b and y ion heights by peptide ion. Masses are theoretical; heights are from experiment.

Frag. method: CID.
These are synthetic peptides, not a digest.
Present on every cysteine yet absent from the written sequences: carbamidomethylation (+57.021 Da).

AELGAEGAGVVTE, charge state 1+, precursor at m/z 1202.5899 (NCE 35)
```text
571.272  3 = b6+
632.325  15 = y7+
699.331  13 = b8+
756.352  15 = b9+
761.368  9 = y8+
855.421  73 = b10+
889.426  12 = y10+
954.489  100 = b11+
1002.510  11 = y11+
1055.537  43 = b12+
1131.553  2 = y12+
```

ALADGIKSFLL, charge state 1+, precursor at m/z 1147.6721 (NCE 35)
```text
371.193  3 = b4+
428.214  7 = b5+
479.286  2 = y4+
541.298  33 = b6+
607.381  26 = y5+
669.393  16 = b7+
720.465  15 = y6+
756.425  28 = b8+
777.487  39 = y7+
892.514  9 = y8+
903.493  64 = b9+
963.551  12 = y9+
1016.578  100 = b10+
```

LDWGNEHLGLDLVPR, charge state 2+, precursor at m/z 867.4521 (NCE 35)
```text
272.172  8 = y2+
371.240  3 = y3+
472.219  1 = b4+
484.324  20 = y4+
510.303  1 = y9++
574.825  1 = y10++
586.262  1 = b5+
599.351  9 = y5+
625.794  2 = b11++
631.846  2 = y11++
660.357  6 = y12++
712.435  3 = y6+
715.305  3 = b6+
753.397  100 = y13++
769.457  33 = y7+
810.910  3 = y14++
852.363  8 = b7+
882.541  14 = y8+
965.448  14 = b8+
1019.600  15 = y9+
1022.469  8 = b9+
1135.553  7 = b10+
1148.642  5 = y10+
1250.580  14 = b11+
1262.685  2 = y11+
1319.707  2 = y12+
1363.664  4 = b12+
1462.733  13 = b13+
```

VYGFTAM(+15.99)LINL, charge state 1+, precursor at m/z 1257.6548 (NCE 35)
```text
619.348  4 = y5+
690.385  3 = y6+
786.349  9 = b7+
791.433  4 = y7+
899.433  23 = b8+
938.502  7 = y8+
995.523  43 = y9+
1012.517  100 = b9+
1126.560  40 = b10+
1158.586  5 = y10+
```